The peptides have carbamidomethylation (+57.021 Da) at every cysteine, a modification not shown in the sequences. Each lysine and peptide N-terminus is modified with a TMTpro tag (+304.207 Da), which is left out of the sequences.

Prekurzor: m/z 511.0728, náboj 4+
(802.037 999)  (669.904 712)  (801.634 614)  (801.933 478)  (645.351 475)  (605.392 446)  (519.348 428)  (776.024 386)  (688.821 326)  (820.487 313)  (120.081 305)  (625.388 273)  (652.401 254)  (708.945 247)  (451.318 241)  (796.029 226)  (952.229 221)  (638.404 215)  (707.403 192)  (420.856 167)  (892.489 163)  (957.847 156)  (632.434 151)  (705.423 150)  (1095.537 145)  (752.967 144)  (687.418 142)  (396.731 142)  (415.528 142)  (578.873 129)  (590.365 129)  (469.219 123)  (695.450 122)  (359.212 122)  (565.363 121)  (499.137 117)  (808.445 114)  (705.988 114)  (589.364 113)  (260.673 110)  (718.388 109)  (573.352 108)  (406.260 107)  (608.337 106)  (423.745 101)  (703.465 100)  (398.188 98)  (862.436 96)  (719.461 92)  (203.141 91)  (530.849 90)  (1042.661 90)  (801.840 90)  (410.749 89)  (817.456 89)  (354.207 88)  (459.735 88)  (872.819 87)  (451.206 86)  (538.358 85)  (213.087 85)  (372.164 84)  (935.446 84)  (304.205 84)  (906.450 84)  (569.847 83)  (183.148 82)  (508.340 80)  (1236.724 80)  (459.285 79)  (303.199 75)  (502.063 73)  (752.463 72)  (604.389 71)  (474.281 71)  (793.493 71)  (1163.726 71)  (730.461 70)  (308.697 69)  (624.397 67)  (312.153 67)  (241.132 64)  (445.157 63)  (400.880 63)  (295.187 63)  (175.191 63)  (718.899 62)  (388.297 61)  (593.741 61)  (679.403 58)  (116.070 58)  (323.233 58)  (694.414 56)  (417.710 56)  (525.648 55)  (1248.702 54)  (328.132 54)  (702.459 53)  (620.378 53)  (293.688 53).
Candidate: TILAVTRPFISSK (prob. 0.65); TLLAVTRPFISSK (prob. 0.35)
The I/L forms fit the peaks equally well.
Precursor neutral mass: 2040.262 Da
Fragment annotation (first sequence): 451.318: y(1); 538.358: y(2); 625.388: y(3); 569.847: y(7)++; 620.378: y(8)++; 669.904: y(9)++; 705.423: y(10)++; 406.260: b(1); 519.348: b(2); 632.434: b(3); 703.465: b(4); 578.873: b(8)++; 652.401: b(9)++; 708.945: b(10)++; 752.463: b(11)++; 260.673: y(2)-H2O++; 752.967: y(11)-H2O++; 1042.661: b(7)-NH3; 120.081: Imm-F

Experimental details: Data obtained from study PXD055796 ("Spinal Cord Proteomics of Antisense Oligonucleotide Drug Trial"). Sample origin: Homo sapiens. Experimental condition: run type: fraction series; material: spinal cord tissue; extract: high-pH reversed-phase peptide fraction; fraction: 58. Proteins were proteolysed with trypsin. The mass spectrometer used was Orbitrap Astral, with HCD as the fragmentation method.